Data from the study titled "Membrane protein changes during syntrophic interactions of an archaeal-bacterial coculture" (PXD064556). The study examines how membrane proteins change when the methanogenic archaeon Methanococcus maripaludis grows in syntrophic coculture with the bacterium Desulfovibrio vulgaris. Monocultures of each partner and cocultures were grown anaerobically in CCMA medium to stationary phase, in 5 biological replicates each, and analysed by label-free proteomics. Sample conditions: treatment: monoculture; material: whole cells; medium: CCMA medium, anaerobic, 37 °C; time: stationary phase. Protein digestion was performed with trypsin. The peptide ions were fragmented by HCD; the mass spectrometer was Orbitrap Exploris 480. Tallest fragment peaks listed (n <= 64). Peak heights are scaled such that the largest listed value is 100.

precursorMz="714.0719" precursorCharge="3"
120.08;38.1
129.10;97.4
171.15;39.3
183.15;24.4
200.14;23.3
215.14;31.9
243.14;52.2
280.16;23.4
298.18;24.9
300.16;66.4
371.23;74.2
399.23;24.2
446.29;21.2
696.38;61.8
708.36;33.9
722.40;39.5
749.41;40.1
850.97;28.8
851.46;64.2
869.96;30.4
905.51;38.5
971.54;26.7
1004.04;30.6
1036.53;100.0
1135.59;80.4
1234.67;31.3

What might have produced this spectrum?
IEGVPSLPLVVNAEFESLVK
Assignment confidence: very high
Could also be: none in contention

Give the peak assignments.
- 120.08: F immonium
- 129.10: y1-H2O
- 215.14: a2
- 243.14: b2
- 300.16: b3
- 371.23: a4
- 399.23: b4
- 446.29: y4
- 696.38: b7
- 722.40: y6
- 851.46: y7
- 1036.53: y9
- 1135.59: y10
- 1234.67: y11

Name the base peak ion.
m/z 1036.53 corresponds to y9, i.e. the last 9 residues (NAEFESLVK), charge 1+.

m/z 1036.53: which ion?
The annotation at m/z 1036.53 is y9, which stands for the last 9 residues (NAEFESLVK), charge 1+.

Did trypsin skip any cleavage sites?
Count: 0.